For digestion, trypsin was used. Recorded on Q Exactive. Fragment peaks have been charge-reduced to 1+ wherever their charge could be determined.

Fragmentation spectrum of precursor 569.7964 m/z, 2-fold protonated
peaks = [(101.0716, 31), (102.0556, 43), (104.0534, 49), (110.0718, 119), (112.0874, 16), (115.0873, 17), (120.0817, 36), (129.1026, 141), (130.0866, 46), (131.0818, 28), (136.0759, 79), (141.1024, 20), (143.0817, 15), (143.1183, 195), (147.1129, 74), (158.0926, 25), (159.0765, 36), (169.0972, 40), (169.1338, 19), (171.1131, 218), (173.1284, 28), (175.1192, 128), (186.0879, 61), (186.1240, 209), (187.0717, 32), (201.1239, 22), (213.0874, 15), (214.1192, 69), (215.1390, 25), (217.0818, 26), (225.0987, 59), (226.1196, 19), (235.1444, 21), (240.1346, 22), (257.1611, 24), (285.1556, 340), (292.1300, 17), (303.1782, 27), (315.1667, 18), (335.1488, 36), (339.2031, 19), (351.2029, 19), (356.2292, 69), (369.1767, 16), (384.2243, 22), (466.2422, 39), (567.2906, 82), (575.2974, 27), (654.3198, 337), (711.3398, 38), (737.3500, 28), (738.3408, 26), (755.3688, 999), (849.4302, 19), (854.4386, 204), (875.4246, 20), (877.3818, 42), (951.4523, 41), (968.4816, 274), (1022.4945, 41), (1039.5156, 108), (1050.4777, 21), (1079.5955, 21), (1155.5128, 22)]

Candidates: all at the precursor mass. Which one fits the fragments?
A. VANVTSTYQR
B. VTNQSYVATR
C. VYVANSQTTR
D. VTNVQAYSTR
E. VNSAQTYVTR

A
The b and y ions that match come to 12 for A, 4 for B, 2 for C, 4 for D and 3 for E.

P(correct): 99%
What each peak is: y6+ 755.37 | b3+ 285.16 | y5+ 654.32 | y8+ 968.48 | b2+ 171.11 | internal NV-CO 186.12 | y7+ 854.44 | a2+ 143.12 | y1+ 175.12 | y9+ 1039.52 | y4+ 567.29 | Y immonium 136.08 | a4+ 356.23 | internal NV 214.12 | internal AN 186.09 | y9-NH3+ 1022.49 | y8-NH3+ 951.45 | y3+ 466.24 | Q immonium 101.07 | internal VT-CO 173.13 | y2+ 303.18 | y6-NH3+ 738.34 | y1-NH3+ 158.09 | a3+ 257.16 | internal VT 201.12 | b4+ 384.22 | internal NVT 315.17 | internal YQ 292.13 | R-NH3 immonium 112.09